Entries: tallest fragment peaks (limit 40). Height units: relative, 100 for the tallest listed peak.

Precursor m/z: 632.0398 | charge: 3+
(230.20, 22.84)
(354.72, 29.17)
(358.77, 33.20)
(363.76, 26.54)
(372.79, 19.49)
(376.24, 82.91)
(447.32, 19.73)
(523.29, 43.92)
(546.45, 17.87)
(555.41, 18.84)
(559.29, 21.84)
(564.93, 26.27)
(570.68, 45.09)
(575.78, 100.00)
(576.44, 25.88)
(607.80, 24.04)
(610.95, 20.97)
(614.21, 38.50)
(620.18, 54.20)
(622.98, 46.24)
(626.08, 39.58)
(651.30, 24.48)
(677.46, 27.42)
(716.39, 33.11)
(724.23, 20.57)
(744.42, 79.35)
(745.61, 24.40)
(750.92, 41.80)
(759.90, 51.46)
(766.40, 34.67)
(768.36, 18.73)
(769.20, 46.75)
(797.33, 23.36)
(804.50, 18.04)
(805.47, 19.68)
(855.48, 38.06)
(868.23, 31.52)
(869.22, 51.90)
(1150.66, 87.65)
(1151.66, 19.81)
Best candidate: ALTTK(+229.16)PSSLDQFK(+229.16) [99%]
PTMs: a TMT 6/10/11-plex tag on K5 and a TMT 6/10/11-plex tag on K13; Chemical formula: C80[13C]8H146N18[15N]2O25; Theoretical neutral mass: 1893.0977 Da; Precursor error: -0.1 ppm; Intensity explained: 54%; Backbone bonds with an ion: 6 of 12; Protein: Engulfment and cell motility protein 1 (ELMO1, Q92556); Protein positions: 491-503; Protein's organism: Homo sapiens; Residues whose order the peaks leave open: A1-L2, T3-K5, P6-L9
Fragment assignments: 372.79 [b5^2]; 376.24 [y1]; 523.29 [y2]; 564.93 [b9^2]; 570.68 [y11^3]; 575.78 [y8^2]; 626.08 [precursor-H2O^3]; 651.30 [y3]; 677.46 [b11-H2O^2]; 744.42 [b5]; 745.61 [b5+i]; 750.92 [b12-H2O^2]; 759.90 [b12^2]; 766.40 [y4]; 855.48 [y11^2]; 1150.66 [y8]; 1151.66 [y8+i]

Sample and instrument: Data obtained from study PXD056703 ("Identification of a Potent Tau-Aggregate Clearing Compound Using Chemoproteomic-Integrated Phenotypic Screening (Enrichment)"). Sample organism: Homo sapiens. Peptides were generated by digestion with trypsin. Instrument = Orbitrap Fusion Lumos; fragmentation = CID. Fragments were measured at unit resolution, so match them within 0.5 m/z.